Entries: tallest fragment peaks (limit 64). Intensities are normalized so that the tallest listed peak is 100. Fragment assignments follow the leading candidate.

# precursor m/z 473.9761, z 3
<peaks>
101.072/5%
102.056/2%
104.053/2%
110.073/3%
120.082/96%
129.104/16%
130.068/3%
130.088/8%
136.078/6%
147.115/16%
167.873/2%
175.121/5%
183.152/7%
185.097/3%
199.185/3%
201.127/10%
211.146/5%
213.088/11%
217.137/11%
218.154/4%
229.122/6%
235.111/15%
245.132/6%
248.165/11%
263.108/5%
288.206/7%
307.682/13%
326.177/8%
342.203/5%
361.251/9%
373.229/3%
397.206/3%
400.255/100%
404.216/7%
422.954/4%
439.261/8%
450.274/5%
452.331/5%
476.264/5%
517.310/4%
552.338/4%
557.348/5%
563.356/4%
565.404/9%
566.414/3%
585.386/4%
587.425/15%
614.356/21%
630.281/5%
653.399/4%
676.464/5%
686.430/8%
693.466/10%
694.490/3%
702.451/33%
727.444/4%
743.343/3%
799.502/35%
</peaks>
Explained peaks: 147.115 y1 | 218.154 y2 | 404.216 y4 | 517.310 y5 | 614.356 y6 | 307.682 y6^2 | 727.444 y7 | 452.331 b4 | 565.404 b5 | 693.466 b6 | 129.104 y1-H2O | 130.088 y1-NH3 | 201.127 y2-NH3 | 101.072 imm(Q) | 102.056 imm(E)
Sequences that fit:
* KPLLLQLPIGEAK 0.99
Mods: none; Chemical formula: C67H118N16O17; Mass error: +14.3 ppm; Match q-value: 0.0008; Source protein: Ribosome-releasing factor 2, mitochondrial (GFM2, Q969S9); Location: 218-230; Species: Homo sapiens; Observed mass: 1418.906 Da; Stretches of unproven order: K1-L4, G10-E11

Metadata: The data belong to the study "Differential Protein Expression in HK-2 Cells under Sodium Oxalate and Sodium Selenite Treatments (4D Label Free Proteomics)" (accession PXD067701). The sample was obtained from Homo sapiens. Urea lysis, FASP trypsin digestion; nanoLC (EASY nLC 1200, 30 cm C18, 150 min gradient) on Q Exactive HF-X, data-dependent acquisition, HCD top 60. The sample: strain: HK-2; material: cells; treatment: sodium oxalate. Proteins were proteolysed with trypsin. Fragmentation = HCD.